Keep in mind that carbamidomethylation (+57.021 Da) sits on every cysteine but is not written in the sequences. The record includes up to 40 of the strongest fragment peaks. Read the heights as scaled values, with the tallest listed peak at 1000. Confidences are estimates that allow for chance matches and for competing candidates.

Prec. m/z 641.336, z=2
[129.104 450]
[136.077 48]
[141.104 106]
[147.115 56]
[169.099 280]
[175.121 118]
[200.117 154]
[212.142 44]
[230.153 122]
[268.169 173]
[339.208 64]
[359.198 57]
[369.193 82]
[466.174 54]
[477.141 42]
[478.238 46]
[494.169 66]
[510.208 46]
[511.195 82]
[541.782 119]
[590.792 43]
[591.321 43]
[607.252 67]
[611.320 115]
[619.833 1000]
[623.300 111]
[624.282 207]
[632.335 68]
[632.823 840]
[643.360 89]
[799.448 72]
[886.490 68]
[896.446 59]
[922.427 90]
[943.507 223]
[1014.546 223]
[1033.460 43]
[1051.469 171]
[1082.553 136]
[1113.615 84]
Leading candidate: [Carbamyl]-RPGSMGPVAPNR, less likely
Observed mass: 1280.657 Da
Matched peaks:
- y1, 175.121
- b1, 200.117
- int. PVA, 268.169
- y3-NH3, 369.193
- y11++, 541.782
- precursor-H2O++, 632.335
- precursor-NH3++, 632.823
- b9, 896.446
- y11, 1082.553

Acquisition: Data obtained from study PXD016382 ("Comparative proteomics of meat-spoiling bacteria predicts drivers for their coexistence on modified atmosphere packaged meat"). Conditions of this sample: material: bacterial cells; medium: meat simulation medium; time: exponential growth phase. The digesting enzyme was trypsin. Fragmentation by HCD; spectra measured on Q Exactive HF-X.